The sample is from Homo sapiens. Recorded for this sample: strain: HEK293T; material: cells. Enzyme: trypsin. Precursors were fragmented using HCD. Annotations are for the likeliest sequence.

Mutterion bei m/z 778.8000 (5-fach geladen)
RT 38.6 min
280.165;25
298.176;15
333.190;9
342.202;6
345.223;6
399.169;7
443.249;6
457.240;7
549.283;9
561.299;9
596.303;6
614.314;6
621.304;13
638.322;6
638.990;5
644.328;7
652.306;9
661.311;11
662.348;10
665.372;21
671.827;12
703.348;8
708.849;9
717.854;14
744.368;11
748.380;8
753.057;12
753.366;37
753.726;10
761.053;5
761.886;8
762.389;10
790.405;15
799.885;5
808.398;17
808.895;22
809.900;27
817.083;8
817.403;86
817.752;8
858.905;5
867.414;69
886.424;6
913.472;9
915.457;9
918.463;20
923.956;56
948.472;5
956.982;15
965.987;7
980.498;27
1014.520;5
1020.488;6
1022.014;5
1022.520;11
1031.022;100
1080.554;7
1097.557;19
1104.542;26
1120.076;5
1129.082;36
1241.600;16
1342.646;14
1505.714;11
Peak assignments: y3 +LGR (345.223); y5 +SE (561.299); y6 +T (662.348); y7 +Q (790.405); y8 +Q (918.463); y9 +W (1104.542); y10 +H (1241.600); y10^2 (621.304); y11 +T (1342.646); y11^2 (671.827); y13^2 +IY (809.900); y14^2 +D (867.414); y15^2 +L (923.956); y16^2 +L (980.498); y17^2 +T (1031.022); y18^2 +V (1080.554); y19^2 +P (1129.082); y19^3 (753.057); b5 (614.314); b8 +SGQ (886.424); b9 +K (1014.520); b11^2 +C(cam)F (661.311); b12^2 +L (717.854); b13^2 +A (753.366); b14^2 +Q (817.403); b16^2 +PV (915.457); b17^2 +T (965.987); b17^3 (644.328); b18^2 +L (1022.520); y4-NH3 (457.240); y14-NH3^2 (858.905); y17-H2O^2 (1022.014); y19-H2O^2 (1120.076); b5-H2O (596.303); b11-H2O^2 (652.306); b12-H2O^2 (708.849); b13-H2O^2 (744.368); b14-H2O^2 (808.398); b14-NH3^2 (808.895); b17-H2O^2 (956.982); internal PVT-H2O (280.165); internal PVT (298.176); internal LLD (342.202); internal TLLD (443.249); internal KC(cam)FL (549.283)
Assignment: EVKEQSGQKC(cam)FLAQPVTLLDIYTHWQQTSELGR, very strong
Formula: C172H269N47O54S | Calculated mass: 3888.9469 Da | Error: +4.3 ppm | Intensity explained: 83% | Protein: Treacle protein (TCOF1, Q13428) | Position in protein: 29-61 | Protein's organism: Homo sapiens | Observed mass: 3888.964 Da